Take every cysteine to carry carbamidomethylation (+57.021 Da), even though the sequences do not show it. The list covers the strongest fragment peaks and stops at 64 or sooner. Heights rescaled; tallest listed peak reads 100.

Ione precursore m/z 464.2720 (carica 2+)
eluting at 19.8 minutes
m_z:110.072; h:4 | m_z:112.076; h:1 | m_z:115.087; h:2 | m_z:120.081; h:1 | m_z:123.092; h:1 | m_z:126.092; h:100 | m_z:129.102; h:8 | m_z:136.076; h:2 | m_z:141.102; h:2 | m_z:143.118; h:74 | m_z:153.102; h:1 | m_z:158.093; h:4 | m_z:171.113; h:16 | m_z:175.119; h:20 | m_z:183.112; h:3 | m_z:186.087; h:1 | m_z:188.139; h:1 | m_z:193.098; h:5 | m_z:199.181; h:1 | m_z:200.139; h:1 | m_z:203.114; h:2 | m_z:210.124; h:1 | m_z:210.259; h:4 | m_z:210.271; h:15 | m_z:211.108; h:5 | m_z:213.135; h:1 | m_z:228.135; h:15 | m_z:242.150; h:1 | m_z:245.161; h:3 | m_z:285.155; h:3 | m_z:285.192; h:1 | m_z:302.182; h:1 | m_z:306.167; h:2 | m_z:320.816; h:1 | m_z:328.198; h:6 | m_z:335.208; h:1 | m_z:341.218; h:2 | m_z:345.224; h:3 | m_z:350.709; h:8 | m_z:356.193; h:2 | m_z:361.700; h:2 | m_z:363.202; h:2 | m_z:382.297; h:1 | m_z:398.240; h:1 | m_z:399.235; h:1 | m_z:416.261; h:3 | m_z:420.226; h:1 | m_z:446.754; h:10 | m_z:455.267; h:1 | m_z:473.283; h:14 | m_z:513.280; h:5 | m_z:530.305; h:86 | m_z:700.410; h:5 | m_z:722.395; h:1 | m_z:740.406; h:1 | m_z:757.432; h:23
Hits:
1. VQLGGAINR: strong
Theoretical neutral mass: 926.5298 Da
Mass error: -0.3 ppm
Neutral mass: 926.529 Da
Order not fixed by the main ion series: V1-Q2, A6-N8
Ion assignments: 158.09 (y1-NH3), 175.12 (y1), 186.09 (internal GGA), 200.14 (a2), 210.12 (b2-H2O), 211.11 (b2-NH3), 228.14 (b2), 242.15 (internal GAI), 341.22 (b3), 350.71 (y7^2), 356.19 (internal QLGG), 398.24 (b4), 473.28 (y4), 513.28 (y5-NH3), 530.31 (y5), 700.41 (y7)

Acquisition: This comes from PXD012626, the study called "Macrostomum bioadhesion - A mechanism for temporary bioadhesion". The sample was prepared from Macrostomum lignano. Conditions of this sample: strain: DV1. Cleavage enzyme: trypsin. Measured on Q Exactive (HCD).